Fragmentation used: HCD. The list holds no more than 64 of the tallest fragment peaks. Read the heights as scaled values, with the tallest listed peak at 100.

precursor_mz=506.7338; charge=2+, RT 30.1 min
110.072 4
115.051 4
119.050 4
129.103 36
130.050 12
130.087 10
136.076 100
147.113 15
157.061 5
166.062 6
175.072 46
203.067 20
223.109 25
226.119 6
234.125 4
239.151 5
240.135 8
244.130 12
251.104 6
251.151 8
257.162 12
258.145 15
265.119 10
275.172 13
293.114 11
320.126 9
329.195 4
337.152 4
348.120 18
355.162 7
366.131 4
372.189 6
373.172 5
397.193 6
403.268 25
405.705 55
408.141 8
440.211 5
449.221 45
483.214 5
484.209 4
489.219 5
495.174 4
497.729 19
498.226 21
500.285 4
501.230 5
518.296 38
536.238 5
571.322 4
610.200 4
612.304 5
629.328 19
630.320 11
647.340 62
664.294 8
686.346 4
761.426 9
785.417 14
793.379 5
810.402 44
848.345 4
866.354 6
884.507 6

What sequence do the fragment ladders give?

Taking the precursor at m/z 506.7338 with its charge of 2+, we get a neutral mass of 1011.453 Da.

y series | from C-terminus | start H2O + H+ (19.018):
y1 147.113: +128.095 = K
y2 275.172: +128.059 = Q
y3 403.268: +128.096 = K
y4 518.296: +115.028 = D
y5 647.340: +129.044 = E
y6 810.402: +163.062 = Y
Difference between MH+ and the last y ion: 202.06 = a gap that may be A + M, or D + S (this step gives no order)

b-ion ladder, read starting at the N-terminus, from a single proton (1.007):
b2 203.067: +202.060 = a gap that may be A + M, or D + S (this step gives no order)
b3 366.131: +163.064 = Y
b4 495.174: +129.043 = E
b5 610.200: +115.026 = D
b7 866.354: +256.154 = a gap that may be K + Q (this step gives no order)
Gap between the last b ion and the whole peptide (MH+, less water): 128.10 = K

These steps get as far as [gap 202.060]YEDKQK, leaving the gaps open.

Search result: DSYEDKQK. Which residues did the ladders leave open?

The gap of 202.060 is DS, calculated 202.059.
Its calculated mass is 1011.451 Da, and the precursor gives 1011.453.

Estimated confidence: 0.99
Ion assignments: 136.076 imm Y | 647.340 y5 | 405.705 y6++ | 175.072 a2 | 449.221 y7++ | 810.402 y6 | 518.296 y4 | 129.103 y1-H2O | 403.268 y3 | 223.109 int(SY-CO) | 498.226 precursor-NH3++ | 203.067 b2 | 497.729 precursor-H2O++ | 629.328 y5-H2O | 348.120 b3-H2O | 258.145 y2-NH3 | 147.113 y1 | 275.172 y2 | 257.162 y2-H2O | 244.130 int(DK) | 293.114 int(YE) | 130.087 y1-NH3 | 265.119 int(YE-CO) | 408.141 int(YED) | 355.162 int(EDK-H2O) | 372.189 int(DKQ) | 251.104 int(SY) | 397.193 y6-NH3++ | 866.354 b7 | 373.172 int(EDK) | 440.211 y7-H2O++ | 793.379 y6-NH3 | 536.238 int(YEDK) | 501.230 int(EDKQ) | 366.131 b3 | 495.174 b4 | 500.285 y4-H2O | 848.345 b7-H2O | 610.200 b5